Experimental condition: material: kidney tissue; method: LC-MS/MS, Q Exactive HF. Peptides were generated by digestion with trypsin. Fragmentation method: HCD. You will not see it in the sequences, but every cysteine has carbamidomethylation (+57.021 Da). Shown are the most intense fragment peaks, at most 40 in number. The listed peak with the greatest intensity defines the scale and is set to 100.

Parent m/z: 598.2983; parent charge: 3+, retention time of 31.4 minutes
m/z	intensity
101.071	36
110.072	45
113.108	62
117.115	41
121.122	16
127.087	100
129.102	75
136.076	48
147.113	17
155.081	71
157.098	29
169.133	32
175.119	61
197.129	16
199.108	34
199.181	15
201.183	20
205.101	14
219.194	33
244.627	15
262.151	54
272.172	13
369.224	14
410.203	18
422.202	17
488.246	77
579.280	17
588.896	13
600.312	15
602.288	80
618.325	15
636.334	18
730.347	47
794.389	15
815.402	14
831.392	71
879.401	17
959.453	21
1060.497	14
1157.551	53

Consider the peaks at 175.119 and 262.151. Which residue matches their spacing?
The gap is 87.032, which matches serine (S), residue mass 87.032.

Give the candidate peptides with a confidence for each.
  GPPSTPVPTQTQNPESR [99%]

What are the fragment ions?
175.119 y1+ +R | 262.151 y2+ +S | 488.246 y4+ +PE | 244.627 y4++ | 602.288 y5+ +N | 730.347 y6+ +Q | 831.392 y7+ +T | 959.453 y8+ +Q | 1060.497 y9+ +T | 1157.551 y10+ +P | 579.280 y10++ | 155.081 b2+ +GP | 636.334 b7+ | 422.202 b5-H2O+ | 618.325 b7-H2O+ | 127.087 a2+ | 169.133 int PV-CO | 197.129 int PV | 199.108 int TP | 101.071 Q immonium